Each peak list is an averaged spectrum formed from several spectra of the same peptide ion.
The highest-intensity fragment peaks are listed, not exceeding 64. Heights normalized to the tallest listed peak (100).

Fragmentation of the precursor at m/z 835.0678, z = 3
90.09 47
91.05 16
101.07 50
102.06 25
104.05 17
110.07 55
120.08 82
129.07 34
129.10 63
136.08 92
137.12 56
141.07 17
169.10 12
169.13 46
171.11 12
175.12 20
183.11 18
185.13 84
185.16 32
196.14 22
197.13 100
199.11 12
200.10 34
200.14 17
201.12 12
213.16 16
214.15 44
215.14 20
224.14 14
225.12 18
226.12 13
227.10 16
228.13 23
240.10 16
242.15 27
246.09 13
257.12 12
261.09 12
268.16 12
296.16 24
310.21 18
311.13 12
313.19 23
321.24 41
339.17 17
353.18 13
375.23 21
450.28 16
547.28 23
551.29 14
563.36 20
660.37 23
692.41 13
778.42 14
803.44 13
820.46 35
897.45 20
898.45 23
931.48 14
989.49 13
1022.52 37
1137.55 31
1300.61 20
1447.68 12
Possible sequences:
- QLAQQLNMEFYDSDQEIEK[Label:13C(6)15N(2)]R[Label:13C(6)15N(4)] 99%
Theoretical neutral mass: 2502.1816 Da
Explained intensity: 51%
Bond coverage: 12 of 19
Protein match: Shikimate kinase 1 (aroK, P0A6D7)
Taxon: Escherichia coli
What each peak is: 185.13 = y1, 321.24 = y2, 450.28 = y3, 563.36 = y4, 692.41 = y5, 820.46 = y6, 1022.52 = y8, 1137.55 = y9, 1300.61 = y10, 1447.68 = y11, 242.15 = b2, 313.19 = b3, 803.44 = y6-NH3, 224.14 = b2-H2O, 225.12 = b2-NH3, 296.16 = b3-NH3, 551.29 = b5-H2O, 778.42 = b7-H2O, 101.07 = a1, 214.15 = a2, 200.10 = AQ internal, 200.14 = LN-CO internal, 228.13 = LN internal, 246.09 = NM internal, 257.12 = QQ internal, 261.09 = ME internal, 311.13 = FY internal, 102.06 = imm. E, 104.05 = imm. M, 120.08 = imm. F, 136.08 = imm. Y

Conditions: This one is from Escherichia coli. The data were collected using HCD fragmentation.